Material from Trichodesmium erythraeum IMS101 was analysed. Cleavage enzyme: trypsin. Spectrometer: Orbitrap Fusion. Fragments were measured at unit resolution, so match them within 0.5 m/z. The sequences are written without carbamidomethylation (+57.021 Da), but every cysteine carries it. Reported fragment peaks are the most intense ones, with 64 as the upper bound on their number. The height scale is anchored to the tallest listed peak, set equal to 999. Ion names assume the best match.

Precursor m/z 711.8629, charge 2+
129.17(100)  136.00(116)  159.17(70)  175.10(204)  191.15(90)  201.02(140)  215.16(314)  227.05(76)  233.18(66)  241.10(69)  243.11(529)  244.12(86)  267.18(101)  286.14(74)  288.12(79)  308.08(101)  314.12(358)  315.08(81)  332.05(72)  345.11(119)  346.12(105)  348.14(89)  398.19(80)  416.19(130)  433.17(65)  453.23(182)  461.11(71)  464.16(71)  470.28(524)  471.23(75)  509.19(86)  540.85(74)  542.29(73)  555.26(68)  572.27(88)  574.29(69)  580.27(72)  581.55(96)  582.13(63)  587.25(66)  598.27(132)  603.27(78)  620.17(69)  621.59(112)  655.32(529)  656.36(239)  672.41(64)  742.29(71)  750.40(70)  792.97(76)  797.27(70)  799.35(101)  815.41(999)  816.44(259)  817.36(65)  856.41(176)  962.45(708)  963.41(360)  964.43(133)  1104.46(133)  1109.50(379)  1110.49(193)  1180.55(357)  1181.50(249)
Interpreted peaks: 175.10 -> y1 +R, 470.28 -> y4 +PVV, 598.27 -> y5 +Q, 655.32 -> y6 +G, 815.41 -> y7 +C, 962.45 -> y8 +F, 1109.50 -> y9 +F, 555.26 -> y9^2, 1180.55 -> y10 +A, 243.11 -> b2 +LE, 314.12 -> b3 +A, 461.11 -> b4 +F, 453.23 -> y4-NH3, 750.40 -> b6-H2O, 215.16 -> a2, 286.14 -> a3, 433.17 -> a4, 471.23 -> y4 M+1, 656.36 -> y6 M+1, 816.44 -> y7 M+1, 963.41 -> y8 M+1, 1110.49 -> y9 M+1, 1181.50 -> y10 M+1
Ranking:
1) LEAFFCGQPVVR (confident)
Backbone bonds with an ion: 8 of 11
From protein: Pyrroline-5-carboxylate reductase (proC, Q10V93)
Protein positions: 112-123
Organism: Trichodesmium erythraeum
Observed mass: 1421.711 Da
Order not shown by the fragments: L1-E2, P9-V11